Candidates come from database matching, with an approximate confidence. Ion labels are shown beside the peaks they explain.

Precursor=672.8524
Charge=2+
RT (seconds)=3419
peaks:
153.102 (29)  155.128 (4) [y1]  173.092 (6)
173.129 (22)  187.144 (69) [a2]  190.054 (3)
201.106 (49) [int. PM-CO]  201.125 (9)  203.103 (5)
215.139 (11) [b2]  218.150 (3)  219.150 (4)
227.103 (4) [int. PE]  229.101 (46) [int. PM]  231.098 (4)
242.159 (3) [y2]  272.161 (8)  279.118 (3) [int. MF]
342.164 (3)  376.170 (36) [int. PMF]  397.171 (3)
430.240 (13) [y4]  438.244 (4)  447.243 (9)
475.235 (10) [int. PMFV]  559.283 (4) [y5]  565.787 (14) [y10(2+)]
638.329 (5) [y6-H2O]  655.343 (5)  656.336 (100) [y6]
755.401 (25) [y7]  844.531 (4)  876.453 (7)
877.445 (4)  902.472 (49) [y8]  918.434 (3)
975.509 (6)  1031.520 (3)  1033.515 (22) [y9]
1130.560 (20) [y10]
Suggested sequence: TIPMFVPESTSK(+8.01)
Assignment confidence: very strong
Could also be: -
Modified residues: a heavy SILAC label on K12
Precursor error: +1.2 ppm
Share of listed intensity explained: 77%
Protein's organism: Homo sapiens
Observed mass: 1343.690 Da
Order not fixed by the main ion series: T1-I2, S9-T10

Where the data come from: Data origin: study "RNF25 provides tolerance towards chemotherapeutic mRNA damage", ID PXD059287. The material is from Homo sapiens. The sample: strain: HAP1; material: cells; dose: 5 µM; time: 4 hours; extract: diGly (ubiquitin remnant) peptide enrichment. The sample was digested using trypsin. Fragment spectra were generated by HCD and measured on Q Exactive Plus.